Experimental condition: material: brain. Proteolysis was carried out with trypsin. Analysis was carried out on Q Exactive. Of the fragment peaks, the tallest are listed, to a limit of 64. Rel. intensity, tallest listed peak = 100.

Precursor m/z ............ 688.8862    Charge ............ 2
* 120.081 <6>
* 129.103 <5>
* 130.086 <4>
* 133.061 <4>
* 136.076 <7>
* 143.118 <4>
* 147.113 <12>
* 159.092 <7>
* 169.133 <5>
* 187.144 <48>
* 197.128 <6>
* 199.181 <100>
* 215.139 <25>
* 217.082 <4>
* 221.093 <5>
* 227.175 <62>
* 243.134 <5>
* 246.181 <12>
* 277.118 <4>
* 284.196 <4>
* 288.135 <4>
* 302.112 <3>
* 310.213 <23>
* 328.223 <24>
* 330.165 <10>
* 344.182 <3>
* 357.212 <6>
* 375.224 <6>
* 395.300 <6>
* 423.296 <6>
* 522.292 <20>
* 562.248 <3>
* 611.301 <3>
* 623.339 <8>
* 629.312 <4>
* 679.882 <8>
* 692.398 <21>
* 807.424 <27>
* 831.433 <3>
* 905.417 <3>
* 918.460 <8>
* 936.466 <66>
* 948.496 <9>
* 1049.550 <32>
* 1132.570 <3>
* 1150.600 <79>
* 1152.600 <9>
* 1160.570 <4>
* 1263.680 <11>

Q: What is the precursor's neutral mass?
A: Applying (m/z − 1.00728) × 2 yields 1375.758 Da.

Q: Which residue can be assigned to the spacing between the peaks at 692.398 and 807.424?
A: Here the gap is 115.026, a match for aspartate (D) with its residue mass of 115.027.

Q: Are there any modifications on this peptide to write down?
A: No modifications to list.

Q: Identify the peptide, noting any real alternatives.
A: {"ILTIEDGIFEVK": "99%"}

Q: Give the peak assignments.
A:
y1	147.11
y2	246.18
y3	375.22
y4	522.29
y6	692.40
y7	807.42
y8	936.47
y9	1049.55
y10	1150.60
y11	1263.68
b2	227.18
b3	328.22
y1-H2O	129.10
y1-NH3	130.09
y3-H2O	357.21
y8-H2O	918.46
y11-H2O++	623.34
b3-H2O	310.21
b4-H2O	423.30
a2	199.18
p-H2O++	679.88
internal LT-CO	187.14
internal LT-H2O	197.13
internal LT	215.14
internal IE	243.13
internal FE	277.12
internal TIE	344.18
F immonium	120.08